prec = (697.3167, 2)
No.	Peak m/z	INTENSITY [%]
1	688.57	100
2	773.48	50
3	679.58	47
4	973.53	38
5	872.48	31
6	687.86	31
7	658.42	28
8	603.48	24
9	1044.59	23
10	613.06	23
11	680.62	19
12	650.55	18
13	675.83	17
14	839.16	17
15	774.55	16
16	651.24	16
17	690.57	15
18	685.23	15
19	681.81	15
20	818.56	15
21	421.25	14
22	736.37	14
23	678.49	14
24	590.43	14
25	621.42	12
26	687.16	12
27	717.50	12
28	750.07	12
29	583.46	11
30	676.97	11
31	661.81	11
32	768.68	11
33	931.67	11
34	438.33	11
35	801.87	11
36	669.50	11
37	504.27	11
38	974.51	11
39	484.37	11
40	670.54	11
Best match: YGEATVDGYYQK (0.99)
Chemical formula: C63H88N14O22
Calculated monoisotopic mass: 1392.6198 Da
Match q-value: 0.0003
Precursor neutral mass: 1392.619 Da
Residues the ladder does not order: Y1-E3, G8-Y9, Y10-K12
Assignments: y3 (438.33); y5 (658.42); y6 (773.48); y7 (872.48); y8 (973.53); y9 (1044.59); b4 (421.25); b6 (621.42); b7 (736.37); y4-H2O (583.46); b5-H2O (504.27); parent-H2O++ (688.57); y6 isotope (774.55); y8 isotope (974.51)

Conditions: Source organism: Equus caballus. For digestion, trypsin was used. Measurements were performed with Orbitrap Fusion as the instrument. Fragment masses are of low resolution, good to about 0.5 m/z.